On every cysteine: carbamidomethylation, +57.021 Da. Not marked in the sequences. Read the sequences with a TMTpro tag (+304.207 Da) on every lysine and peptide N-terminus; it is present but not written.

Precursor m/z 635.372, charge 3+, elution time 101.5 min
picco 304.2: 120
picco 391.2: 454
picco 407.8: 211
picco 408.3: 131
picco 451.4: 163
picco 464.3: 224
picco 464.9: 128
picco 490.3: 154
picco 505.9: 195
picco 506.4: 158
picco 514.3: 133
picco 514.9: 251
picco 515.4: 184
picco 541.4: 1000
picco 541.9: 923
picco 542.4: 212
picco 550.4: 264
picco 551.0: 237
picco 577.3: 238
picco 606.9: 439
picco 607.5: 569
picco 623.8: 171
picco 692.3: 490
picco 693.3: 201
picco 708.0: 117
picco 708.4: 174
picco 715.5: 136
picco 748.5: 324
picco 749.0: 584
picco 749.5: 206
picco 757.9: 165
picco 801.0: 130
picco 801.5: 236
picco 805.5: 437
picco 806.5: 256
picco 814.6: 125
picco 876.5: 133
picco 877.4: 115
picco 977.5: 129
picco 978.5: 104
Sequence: TPVLVLTALDSVSER
Reliability: weak
Other contenders: TPVIVLTALDSVSER (weak)
Leucine and isoleucine cannot be told apart here.
Identified fragments, taking the likeliest candidate:
y2	304.2
y3	391.2
y4	490.3
y5	577.3
y6	692.3
y7	805.5
y8	876.5
y9	977.5
b4	715.5
b5	814.6
b7 2+	514.9
b8 2+	550.4
b9 2+	606.9
b11 2+	708.4
b12 2+	757.9
b13 2+	801.0
b7-H2O 2+	505.9
b8-H2O 2+	541.4
b12-H2O 2+	748.5
y6 isotope	693.3
y7 isotope	806.5

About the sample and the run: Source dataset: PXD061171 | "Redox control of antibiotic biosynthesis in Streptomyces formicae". The sample material stems from Streptomyces formicae. Sample details: material: whole-cell biomass; medium: SFM agar; time: 5 days growth. enzyme=trypsin. MS instrument: Orbitrap Eclipse | fragmentation: CID. Fragment tolerance: 0.5 m/z.